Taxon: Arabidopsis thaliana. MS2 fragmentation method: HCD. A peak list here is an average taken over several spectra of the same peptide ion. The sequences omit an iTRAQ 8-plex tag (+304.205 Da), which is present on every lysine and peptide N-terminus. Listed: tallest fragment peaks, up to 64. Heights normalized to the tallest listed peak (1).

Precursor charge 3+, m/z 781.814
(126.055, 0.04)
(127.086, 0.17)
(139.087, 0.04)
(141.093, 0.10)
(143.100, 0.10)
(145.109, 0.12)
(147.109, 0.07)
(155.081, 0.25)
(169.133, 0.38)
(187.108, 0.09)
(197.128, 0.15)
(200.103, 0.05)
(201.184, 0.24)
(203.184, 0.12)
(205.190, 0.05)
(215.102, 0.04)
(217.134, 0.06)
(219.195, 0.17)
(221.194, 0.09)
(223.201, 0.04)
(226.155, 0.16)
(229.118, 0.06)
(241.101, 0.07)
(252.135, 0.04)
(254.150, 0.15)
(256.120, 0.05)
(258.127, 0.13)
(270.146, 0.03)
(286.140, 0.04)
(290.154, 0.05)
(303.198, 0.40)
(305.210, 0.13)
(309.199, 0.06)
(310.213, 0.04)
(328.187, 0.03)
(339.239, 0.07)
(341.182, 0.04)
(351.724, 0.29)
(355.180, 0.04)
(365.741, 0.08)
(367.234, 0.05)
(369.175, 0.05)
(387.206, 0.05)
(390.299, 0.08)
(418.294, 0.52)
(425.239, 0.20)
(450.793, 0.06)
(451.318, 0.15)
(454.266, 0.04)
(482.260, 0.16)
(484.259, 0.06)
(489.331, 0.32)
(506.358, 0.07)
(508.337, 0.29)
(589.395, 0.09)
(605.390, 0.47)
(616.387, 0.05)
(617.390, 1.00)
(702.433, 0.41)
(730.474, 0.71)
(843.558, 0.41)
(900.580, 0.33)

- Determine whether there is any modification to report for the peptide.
  No, none to report.

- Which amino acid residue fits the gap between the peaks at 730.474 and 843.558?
  The step is 113.084; leucine or isoleucine (L/I) has residue mass 113.084 and matches it.

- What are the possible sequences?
  IAQIIGPVLDVAFPPGK (99%)

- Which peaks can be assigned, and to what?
  GP-CO internal at 127.086, GP internal at 155.081, PV-CO internal at 169.133, DV-CO internal at 187.108, PV internal at 197.128, AQ internal at 200.103, DV internal at 215.102, LD internal at 229.118, PPG internal at 252.135, GPV internal at 254.150, DVA internal at 286.140, y3^2 at 303.198, cleaved tag at 305.210, PVL internal at 310.213, VLD internal at 328.187, y4^2 at 351.724, IGPV internal at 367.234, a1 at 390.299, b1 at 418.294, PVLD internal at 425.239, y1 at 451.318, b2 at 489.331, y2 at 508.337, a3 at 589.395, y3 at 605.390, b3 at 617.390, b4 at 730.474, b5 at 843.558, b6 at 900.580

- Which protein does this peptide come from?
  ATP synthase subunit beta, chloroplastic (atpB, P19366), residues 23 to 39.

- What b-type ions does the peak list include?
  b1, b2, b3, b4, b5 and b6.

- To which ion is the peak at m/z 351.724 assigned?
  The peak at m/z 351.724 is y4^2: the last 4 residues (PPGK), charge 2+.

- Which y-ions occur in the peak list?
  y1, y2, y3 and y4.